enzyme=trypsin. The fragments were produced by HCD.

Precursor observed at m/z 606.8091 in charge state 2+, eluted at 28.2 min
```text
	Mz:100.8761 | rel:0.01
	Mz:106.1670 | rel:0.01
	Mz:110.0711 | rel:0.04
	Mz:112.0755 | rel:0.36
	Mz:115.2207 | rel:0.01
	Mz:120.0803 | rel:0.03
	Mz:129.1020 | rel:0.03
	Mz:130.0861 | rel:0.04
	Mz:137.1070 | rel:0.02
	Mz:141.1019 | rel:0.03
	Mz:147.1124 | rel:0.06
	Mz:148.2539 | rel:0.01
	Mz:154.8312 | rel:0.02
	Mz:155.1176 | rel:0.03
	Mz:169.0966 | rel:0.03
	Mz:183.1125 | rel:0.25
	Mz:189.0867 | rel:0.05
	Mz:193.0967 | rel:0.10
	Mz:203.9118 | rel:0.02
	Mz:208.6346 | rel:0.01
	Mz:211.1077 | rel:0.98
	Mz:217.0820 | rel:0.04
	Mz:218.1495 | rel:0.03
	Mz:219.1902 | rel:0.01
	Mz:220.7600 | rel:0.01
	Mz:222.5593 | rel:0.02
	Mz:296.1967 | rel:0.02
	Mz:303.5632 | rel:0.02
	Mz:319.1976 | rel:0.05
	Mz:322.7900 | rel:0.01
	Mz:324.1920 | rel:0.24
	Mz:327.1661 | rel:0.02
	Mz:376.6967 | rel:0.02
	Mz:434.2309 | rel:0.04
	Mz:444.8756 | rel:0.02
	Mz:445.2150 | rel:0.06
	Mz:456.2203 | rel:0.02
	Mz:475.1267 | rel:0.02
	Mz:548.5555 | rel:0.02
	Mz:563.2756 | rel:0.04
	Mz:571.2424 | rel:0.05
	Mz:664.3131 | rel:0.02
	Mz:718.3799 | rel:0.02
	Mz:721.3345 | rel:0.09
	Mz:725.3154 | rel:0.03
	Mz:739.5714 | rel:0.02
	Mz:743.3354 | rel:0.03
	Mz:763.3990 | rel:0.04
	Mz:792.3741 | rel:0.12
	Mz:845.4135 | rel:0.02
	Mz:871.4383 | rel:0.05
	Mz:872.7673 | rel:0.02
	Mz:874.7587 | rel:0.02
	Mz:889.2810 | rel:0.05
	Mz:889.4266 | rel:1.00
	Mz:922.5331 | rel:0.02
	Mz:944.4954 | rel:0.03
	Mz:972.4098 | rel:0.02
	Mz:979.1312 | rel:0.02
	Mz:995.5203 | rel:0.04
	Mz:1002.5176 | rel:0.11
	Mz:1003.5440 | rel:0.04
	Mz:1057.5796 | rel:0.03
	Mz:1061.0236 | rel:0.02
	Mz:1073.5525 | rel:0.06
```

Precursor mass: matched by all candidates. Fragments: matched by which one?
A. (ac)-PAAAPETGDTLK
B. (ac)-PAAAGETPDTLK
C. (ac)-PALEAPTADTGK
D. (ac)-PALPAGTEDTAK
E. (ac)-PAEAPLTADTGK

Option: D; peptide: (ac)-PALPAGTEDTAK. b and y ion matches: 4 for A, 4 for B, 7 for C, 14 for D and 4 for E.

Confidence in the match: very high
Matched peaks:
mz,ion
112.08,a(1)
129.10,y(1)-H2O
130.09,y(1)-NH3
141.10,internal-PA-CO
147.11,y(1)
169.10,internal-PA
183.11,a(2)
189.09,internal-DT-CO
193.10,b(2)-H2O
211.11,b(2)
217.08,internal-DT
218.15,y(2)
296.20,a(3)
319.20,y(3)
324.19,b(3)
327.17,internal-PAGT
434.23,y(4)
445.22,y(9)^2
563.28,y(5)
664.31,y(6)
721.33,y(7)
792.37,y(8)
889.43,y(9)
1002.52,y(10)
1073.55,y(11)